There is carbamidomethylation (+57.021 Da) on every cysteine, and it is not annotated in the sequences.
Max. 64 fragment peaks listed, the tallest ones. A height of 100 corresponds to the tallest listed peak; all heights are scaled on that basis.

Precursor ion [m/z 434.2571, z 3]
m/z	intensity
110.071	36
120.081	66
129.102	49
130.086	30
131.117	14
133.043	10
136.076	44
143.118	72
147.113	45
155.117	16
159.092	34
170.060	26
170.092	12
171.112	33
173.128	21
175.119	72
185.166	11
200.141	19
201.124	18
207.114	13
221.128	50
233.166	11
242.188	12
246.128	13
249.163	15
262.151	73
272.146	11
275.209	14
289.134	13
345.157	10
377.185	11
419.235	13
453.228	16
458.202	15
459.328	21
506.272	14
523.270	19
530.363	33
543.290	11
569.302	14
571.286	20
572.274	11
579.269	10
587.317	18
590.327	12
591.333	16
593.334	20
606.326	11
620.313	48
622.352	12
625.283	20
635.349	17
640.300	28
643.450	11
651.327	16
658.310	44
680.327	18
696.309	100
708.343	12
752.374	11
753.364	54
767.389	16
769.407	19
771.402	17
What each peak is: y1-H2O = 129.10, y1-NH3 = 130.09, y1 = 147.11, y2 = 275.21, b4 = 458.20, y4 = 459.33, y5 = 530.36, a5 = 543.29, b5 = 571.29, b6-H2O = 640.30, y6 = 643.45, b6 = 658.31, b7 = 771.40
Top hit: ERN(+0.98)GLSLAALKK
P(correct): 95%
Modified residues: deamidation on N3
Molecular formula: C56H101N17O18
Mass error: -1.2 ppm
Matched intensity: 21%
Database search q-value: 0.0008
Protein: H1.5 linker histone, cluster member (H1-5, A0AAA9S219)
Location: 56-67
Stretches of unproven order: E1-G4, A9-L10

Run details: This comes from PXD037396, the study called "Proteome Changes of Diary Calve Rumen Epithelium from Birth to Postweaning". Biological source: Bos taurus. Proteolysis was carried out with trypsin. Note that the data were acquired on Q Exactive HF with HCD fragmentation.